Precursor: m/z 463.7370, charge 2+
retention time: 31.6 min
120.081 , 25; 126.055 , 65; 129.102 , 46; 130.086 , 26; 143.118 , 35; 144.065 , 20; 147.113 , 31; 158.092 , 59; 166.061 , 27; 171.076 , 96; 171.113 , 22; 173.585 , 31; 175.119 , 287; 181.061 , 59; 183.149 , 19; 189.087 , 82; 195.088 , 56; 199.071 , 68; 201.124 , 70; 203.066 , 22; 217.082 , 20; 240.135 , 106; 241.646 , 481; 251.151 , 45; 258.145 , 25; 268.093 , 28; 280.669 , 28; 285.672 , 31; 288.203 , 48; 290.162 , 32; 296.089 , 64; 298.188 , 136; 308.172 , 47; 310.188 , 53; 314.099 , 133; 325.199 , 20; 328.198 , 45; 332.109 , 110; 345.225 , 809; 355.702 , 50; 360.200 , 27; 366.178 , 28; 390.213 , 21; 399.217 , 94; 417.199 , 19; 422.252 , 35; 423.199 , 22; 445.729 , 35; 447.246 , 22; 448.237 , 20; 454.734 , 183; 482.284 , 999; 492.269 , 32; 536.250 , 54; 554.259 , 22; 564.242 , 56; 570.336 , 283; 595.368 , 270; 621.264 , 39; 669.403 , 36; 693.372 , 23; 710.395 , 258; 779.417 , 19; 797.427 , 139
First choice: ESDIHGLR (high)
Bond coverage: 7 of 7; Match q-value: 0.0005
Interpreted peaks: internal GL-CO 143.118, y(1)-NH3 158.092, internal GL 171.113, y(1) 175.119, a(2) 189.087, internal HG 195.088, b(2)-H2O 199.071, internal SD 203.066, b(2) 217.082, y(4)++ 241.646, internal IH 251.151, y(2) 288.203, y(5)++ 298.188, internal IHG 308.172, b(3)-H2O 314.099, y(3)-NH3 328.198, b(3) 332.109, y(3) 345.225, y(6)++ 355.702, internal DIH 366.178, y(7)-H2O++ 390.213, y(7)++ 399.217, internal DIHG 423.199, prec-H2O++ 454.734, y(4) 482.284, b(5)-H2O 564.242, y(5) 595.368, b(6)-H2O 621.264, y(6)-NH3 693.372, y(6) 710.395, y(7)-H2O 779.417, y(7) 797.427

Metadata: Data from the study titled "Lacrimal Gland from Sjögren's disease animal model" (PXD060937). The sample under study is from Mus musculus. Sample conditions: material: lacrimal gland; strain: BALB/c; health: healthy control; time: 38 weeks of age; extract: urea lysate, S-Trap tryptic digest. The protein sample was treated with trypsin for digestion. For these measurements the instrument was Orbitrap Fusion ETD and fragmentation was done by HCD.